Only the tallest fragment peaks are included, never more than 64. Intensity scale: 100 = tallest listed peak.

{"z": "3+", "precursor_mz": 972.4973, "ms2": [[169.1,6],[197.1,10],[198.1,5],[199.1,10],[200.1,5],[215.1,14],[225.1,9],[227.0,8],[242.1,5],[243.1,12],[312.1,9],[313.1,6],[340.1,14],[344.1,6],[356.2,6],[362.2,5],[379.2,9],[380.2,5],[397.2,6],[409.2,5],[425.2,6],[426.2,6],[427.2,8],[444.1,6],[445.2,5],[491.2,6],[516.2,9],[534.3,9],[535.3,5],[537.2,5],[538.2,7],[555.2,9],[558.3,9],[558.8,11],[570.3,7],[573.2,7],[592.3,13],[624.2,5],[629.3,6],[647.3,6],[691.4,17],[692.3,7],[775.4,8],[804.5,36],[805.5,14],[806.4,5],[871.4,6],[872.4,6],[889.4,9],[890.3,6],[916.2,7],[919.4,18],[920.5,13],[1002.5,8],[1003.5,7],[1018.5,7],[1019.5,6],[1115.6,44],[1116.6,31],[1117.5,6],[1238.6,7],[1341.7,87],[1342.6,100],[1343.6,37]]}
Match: EIDSQPTYATLQNIPEPVDIVNVFGR
Estimated probability: 90%
Also possible: n/a
PTMs: none
Error: -0.4 ppm
Matched intensity: 61%
Backbone bonds with an ion: 12 of 25
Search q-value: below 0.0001
Source protein: CoA-binding (Tery_2396, Q112G0)
Measured neutral mass: 2914.470 Da
Stretches of unproven order: E1-I2, D3-S4, P6-I14, P15-E16, N22-V23, G25-R26
Fragment annotation: 215.1 a2 or y2-NH3; 225.1 b2-H2O; 243.1 b2; 340.1 b3-H2O; 362.2 y3-NH3; 379.2 y3; 427.2 b4-H2O; 445.2 b4; 555.2 b5-H2O; 558.3 y10++; 573.2 b5; 592.3 y5; 691.4 y6; 692.3 y6 M+1; 804.5 y7; 805.5 y7 M+1; 919.4 y8; 920.5 y8 M+1; 1018.5 y9; 1115.6 y10; 1116.6 y10 M+1; 1341.7 y12; 1342.6 b24++

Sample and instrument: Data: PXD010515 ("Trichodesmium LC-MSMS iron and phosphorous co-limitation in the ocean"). Origin (species): Trichodesmium erythraeum IMS101. Digest: trypsin. The instrument used was Orbitrap Fusion. Fragments were measured at unit resolution, so match them within 0.5 m/z.